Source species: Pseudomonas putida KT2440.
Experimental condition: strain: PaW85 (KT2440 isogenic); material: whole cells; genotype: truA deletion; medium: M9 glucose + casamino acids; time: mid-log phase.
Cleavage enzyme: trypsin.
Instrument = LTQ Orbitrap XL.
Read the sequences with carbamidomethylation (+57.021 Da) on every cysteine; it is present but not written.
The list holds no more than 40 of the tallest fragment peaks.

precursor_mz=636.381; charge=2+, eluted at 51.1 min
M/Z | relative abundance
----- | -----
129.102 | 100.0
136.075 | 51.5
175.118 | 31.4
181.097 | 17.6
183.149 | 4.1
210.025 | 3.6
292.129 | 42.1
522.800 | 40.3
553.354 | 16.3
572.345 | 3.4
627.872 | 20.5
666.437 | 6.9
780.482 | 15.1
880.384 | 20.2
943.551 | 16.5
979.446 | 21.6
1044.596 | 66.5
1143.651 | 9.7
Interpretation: KVTYNIHIKR
Conf.: near certain, 99%
Competing matches: nothing close
Mods: none
Share of listed intensity explained: 57%
Backbone bonds with an ion: 7 of 9
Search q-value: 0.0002
Species: Pseudomonas putida
Neutral mass: 1270.747 Da
Peak labels:
- 1044.60: y8
- 136.08: Imm-Y
- 522.80: y8 2+
- 175.12: y1
- 627.87: p-NH3 2+
- 943.55: y7
- 553.35: y4
- 780.48: y6
- 1143.65: y9
- 666.44: y5
- 572.35: y9 2+